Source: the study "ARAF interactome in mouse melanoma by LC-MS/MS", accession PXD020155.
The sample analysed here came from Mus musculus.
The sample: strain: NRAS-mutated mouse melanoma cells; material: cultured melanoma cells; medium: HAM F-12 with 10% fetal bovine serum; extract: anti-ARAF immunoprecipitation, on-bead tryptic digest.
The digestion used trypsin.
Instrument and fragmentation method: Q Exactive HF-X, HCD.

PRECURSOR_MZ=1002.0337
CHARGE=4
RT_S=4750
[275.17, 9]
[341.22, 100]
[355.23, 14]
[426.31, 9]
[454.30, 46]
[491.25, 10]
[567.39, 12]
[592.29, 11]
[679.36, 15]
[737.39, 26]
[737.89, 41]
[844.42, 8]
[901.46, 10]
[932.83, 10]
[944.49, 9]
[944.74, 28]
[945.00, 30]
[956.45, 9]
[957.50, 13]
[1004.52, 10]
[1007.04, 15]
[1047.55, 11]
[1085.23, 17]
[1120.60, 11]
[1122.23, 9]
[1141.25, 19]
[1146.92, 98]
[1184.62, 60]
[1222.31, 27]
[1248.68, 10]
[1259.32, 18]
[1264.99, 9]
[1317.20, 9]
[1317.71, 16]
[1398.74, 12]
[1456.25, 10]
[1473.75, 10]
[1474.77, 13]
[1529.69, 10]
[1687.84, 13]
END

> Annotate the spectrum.
* 275.17 = y2
* 491.25 = y4
* 592.29 = y5
* 679.36 = y11++
* 1687.84 = y14
* 844.42 = y14++
* 957.50 = y16++
* 1007.04 = y17++
* 1120.60 = y19++
* 1248.68 = y21++
* 1317.20 = y22++
* 1398.74 = y23++
* 932.83 = y23+++
* 1456.25 = y24++
* 1085.23 = y27+++
* 1146.92 = y29+++
* 1184.62 = y30+++
* 1222.31 = y31+++
* 1264.99 = y32+++
* 341.22 = b3
* 454.30 = b4
* 567.39 = b5
* 426.31 = a4
* 355.23 = int. QLL
* 1317.71 = y22++ isotope

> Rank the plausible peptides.
1. IVQLLGQNEVDYHQKQVVILSQDSFYRVLTSEQK, probability 99%

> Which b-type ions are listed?
b3, b4 and b5.